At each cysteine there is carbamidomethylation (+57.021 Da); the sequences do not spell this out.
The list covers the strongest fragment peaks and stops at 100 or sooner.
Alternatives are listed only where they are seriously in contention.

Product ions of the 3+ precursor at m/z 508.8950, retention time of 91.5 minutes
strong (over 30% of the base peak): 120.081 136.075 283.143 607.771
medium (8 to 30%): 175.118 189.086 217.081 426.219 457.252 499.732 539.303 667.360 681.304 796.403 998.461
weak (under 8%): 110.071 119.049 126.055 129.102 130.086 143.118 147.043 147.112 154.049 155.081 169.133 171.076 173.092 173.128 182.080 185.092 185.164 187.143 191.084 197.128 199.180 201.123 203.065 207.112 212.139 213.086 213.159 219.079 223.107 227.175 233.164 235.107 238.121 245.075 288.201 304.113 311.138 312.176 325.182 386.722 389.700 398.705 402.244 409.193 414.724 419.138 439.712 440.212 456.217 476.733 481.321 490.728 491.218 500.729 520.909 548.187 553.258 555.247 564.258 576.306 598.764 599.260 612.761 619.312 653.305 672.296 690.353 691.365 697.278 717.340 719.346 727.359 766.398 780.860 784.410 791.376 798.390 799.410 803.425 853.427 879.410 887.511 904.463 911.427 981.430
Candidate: YFSESDEQINHR [99%]
Elemental formula: C65H93N19O24 | Monoisotopic mass: 1523.6641 Da | Error: -0.6 ppm | Backbone bonds with an ion: 11 of 11
Assignments: 110.071 (imm(H)), 120.081 (imm(F)), 136.075 (imm(Y)), 175.118 (y1), 189.086 (int. SE-CO), 203.065 (int. SD), 207.112 (int. FS-CO), 217.081 (int. SE), 235.107 (int. FS), 245.075 (int. DE), 283.143 (a2), 304.113 (int. SES), 311.138 (b2), 312.176 (y2), 389.700 (y6-H2O^2), 398.705 (y6^2), 409.193 (y3-NH3), 419.138 (int. SESD), 426.219 (y3), 456.217 (y7^2), 490.728 (y8-H2O^2), 491.218 (y8-NH3^2), 499.732 (y8^2), 539.303 (y4), 555.247 (y9-H2O^2), 564.258 (y9^2), 598.764 (y10-H2O^2), 599.260 (y10-NH3^2), 607.771 (y10^2), 667.360 (y5), 672.296 (y11-H2O^2), 681.304 (y11^2), 796.403 (y6), 911.427 (y7), 981.430 (y8-NH3), 998.461 (y8)

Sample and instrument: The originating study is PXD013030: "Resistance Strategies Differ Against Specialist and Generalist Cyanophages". The sample was digested using trypsin. Mass spectrometer Q Exactive, fragmentation HCD.